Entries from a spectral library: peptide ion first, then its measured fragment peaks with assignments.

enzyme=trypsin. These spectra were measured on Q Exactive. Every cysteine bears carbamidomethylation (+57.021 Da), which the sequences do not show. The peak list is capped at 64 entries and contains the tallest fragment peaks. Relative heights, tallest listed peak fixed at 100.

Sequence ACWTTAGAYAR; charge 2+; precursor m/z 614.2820
147.112:2.4
159.091:43.9 imm(W)
173.127:2.3
175.118:27.5 y1
201.122:2.3
204.079:21.2 a2
215.047:28.4
215.137:4.4
232.074:74.9 b2
246.154:2.3 y2
327.143:11.4
409.217:4.9 y3
537.275:47.7 y5
608.311:45.9 y6
709.359:68.8 y7
810.405:92.6 y8
996.484:100.0 y9
Probability correct: 99%

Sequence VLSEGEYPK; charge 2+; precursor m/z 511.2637
147.112:5.1 y1
175.118:19.8
185.164:80.9 a2
201.122:1.6 internal LS
213.158:22.0 b2
217.081:5.2 internal SE
226.153:5.3 y2-H2O
244.164:43.7 y2
246.155:6.8
249.158:5.5
403.143:6.1 internal SEGE
407.226:7.4 y3
453.227:3.6
517.270:1.6
593.289:15.5 y5
631.308:3.3
722.330:6.0 y6
746.377:15.0
778.378:1.7
809.363:100.0 y7
907.347:5.6
922.447:13.3 y8
Probability correct: 99%